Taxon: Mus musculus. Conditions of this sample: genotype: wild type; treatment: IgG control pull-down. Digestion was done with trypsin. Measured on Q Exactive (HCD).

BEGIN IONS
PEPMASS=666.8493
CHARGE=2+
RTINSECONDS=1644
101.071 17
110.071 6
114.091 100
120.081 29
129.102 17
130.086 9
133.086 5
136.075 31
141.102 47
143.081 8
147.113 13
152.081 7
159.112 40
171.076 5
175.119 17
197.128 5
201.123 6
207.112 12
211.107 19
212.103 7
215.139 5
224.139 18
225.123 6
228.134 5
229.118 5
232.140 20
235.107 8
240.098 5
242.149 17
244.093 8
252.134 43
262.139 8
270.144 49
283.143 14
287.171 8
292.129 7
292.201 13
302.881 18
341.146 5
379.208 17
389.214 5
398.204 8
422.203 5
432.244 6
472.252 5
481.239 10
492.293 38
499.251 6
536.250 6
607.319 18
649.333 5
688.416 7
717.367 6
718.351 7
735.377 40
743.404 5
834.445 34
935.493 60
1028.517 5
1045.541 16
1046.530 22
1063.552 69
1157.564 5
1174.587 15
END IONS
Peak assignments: 175.119 -> y1, 232.140 -> y2, 379.208 -> y3, 492.293 -> y4, 607.319 -> y5, 735.377 -> y6, 834.445 -> y7, 935.493 -> y8, 1063.552 -> y9, 270.144 -> b2, 398.204 -> b3, 499.251 -> b4, 717.367 -> y6-18, 718.351 -> y6-17, 1045.541 -> y9-18, 1046.530 -> y9-17, 1174.587 -> y10-17, 252.134 -> b2-18, 481.239 -> b4-18, 114.091 -> a1, 242.149 -> a2, 201.123 -> int. TV, 228.134 -> int. VQ, 229.118 -> int. DL, 244.093 -> int. QD, 101.071 -> Q immonium, 120.081 -> F immonium
Top candidate: [Acetyl]-VQQTVQDLFGR
Confidence: high, 85%
Other contenders: anything else [very low, 15%]
Modifications: acetylation on the N-terminus | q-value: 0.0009